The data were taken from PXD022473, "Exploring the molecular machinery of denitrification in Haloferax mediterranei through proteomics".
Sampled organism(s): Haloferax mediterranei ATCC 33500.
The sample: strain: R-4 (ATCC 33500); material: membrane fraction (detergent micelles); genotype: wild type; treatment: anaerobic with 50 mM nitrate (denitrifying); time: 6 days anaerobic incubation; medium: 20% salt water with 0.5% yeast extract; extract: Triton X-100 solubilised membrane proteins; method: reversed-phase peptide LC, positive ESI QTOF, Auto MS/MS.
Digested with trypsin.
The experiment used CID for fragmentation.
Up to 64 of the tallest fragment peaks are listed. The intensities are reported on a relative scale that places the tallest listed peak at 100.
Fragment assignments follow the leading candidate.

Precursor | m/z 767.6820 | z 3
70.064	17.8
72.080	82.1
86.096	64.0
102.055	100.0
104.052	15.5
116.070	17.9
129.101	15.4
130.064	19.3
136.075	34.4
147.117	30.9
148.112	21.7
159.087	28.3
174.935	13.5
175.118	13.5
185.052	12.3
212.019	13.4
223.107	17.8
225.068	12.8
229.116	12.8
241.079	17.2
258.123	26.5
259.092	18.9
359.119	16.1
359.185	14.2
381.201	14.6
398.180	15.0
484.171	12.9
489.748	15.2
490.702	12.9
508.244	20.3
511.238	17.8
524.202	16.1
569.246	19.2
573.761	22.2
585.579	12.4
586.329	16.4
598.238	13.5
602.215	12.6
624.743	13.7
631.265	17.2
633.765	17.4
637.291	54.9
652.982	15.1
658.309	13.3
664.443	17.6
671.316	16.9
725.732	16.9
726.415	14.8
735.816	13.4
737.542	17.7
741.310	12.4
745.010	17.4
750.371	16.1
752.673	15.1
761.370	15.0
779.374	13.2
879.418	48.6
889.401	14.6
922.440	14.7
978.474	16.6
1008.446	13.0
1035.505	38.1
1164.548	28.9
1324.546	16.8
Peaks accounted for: y(4)+ 508.244; y(5)+ +E 637.291; y(6)+ +I 750.371; y(7)+ +E 879.418; y(8)+ +V 978.474; y(8)++ 489.748; y(9)+ +G 1035.505; y(10)+ +E 1164.548; b(2)+ +WA 258.123; b(7)+ 779.374; b(9)+ +ND 1008.446; y(1)-H2O+ 129.101; y(2)-NH3++ 116.070; b(7)-H2O+ 761.370; int. NDE 359.119; Imm-V 72.080; Imm-L/I 86.096; Imm-E 102.055; Imm-M 104.052; Imm-Y 136.075
Proposed peptide: WAISSAYNDEEGVEIEEMTK
Match confidence: 99%
Formula: C99H149N23O38S; Share of listed intensity explained: 48%; Bond coverage: 10 of 19; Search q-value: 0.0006; Precursor neutral mass: 2300.024 Da